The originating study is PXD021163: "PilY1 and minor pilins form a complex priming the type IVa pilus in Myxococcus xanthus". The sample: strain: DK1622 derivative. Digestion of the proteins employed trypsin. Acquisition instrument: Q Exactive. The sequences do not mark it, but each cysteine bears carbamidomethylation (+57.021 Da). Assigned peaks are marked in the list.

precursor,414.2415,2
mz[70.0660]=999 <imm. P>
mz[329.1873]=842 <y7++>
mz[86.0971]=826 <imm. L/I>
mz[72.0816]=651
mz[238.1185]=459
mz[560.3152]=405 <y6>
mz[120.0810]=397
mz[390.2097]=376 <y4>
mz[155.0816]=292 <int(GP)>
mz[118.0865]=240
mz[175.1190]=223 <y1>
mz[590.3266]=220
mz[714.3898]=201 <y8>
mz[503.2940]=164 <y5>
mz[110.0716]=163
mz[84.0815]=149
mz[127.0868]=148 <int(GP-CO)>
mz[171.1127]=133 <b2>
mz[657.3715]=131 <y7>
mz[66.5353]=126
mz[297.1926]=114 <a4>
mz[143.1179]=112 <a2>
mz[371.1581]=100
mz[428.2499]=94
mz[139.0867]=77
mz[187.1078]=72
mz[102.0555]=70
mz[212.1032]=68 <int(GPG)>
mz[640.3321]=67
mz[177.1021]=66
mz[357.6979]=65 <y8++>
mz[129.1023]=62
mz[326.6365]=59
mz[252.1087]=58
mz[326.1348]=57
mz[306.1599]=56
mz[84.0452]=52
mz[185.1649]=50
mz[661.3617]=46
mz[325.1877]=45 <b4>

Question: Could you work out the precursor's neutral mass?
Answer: 826.468 Da = 2 × (m/z − 1.00728).

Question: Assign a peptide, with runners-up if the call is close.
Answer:
1. LGPGLGGTR	99%

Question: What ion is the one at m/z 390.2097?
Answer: The peak at m/z 390.2097 is the ion y4, which here means the last 4 residues (GGTR), charge 1+.